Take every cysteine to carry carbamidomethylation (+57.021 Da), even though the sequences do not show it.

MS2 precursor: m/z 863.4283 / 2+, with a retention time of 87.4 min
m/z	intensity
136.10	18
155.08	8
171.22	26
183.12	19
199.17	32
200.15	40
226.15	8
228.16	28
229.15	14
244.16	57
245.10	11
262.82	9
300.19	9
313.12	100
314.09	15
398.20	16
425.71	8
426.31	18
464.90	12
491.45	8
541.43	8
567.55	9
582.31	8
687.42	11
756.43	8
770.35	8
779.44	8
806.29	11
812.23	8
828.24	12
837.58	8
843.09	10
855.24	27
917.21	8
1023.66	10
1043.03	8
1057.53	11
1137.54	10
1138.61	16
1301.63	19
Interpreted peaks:
- y2, 244.16
- y7, 837.58
- y8, 1023.66
- y9, 1137.54
- b2, 199.17
- b3, 313.12
- b4, 426.31
- y2-H2O, 226.15
- a2, 171.22
- a4, 398.20
- Y immonium, 136.10
Top candidate: VVNIYNWSDYIDPK
Conf.: 0.99
Next best: none in contention
Calculated monoisotopic mass: 1724.8410 Da | Mass error: +0.6 ppm | Matched intensity: 45% | Bond coverage: 7 of 13 | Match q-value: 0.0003 | Residues whose order the peaks leave open: S8-D12, P13-K14

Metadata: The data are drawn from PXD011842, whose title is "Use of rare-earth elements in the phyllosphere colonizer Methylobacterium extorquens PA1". The sample was sourced from Methylorubrum extorquens PA1. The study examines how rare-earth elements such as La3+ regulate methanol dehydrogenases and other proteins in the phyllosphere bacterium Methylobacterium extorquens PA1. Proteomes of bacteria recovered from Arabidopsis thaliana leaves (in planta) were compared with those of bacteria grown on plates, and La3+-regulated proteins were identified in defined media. Experimental condition: strain: PA1; material: bacterial cells. Enzymatic digestion was performed using trypsin. The measurements used Orbitrap Fusion as the mass spectrometer and HCD for fragmentation. Expect fragment mass errors of up to 0.5 m/z.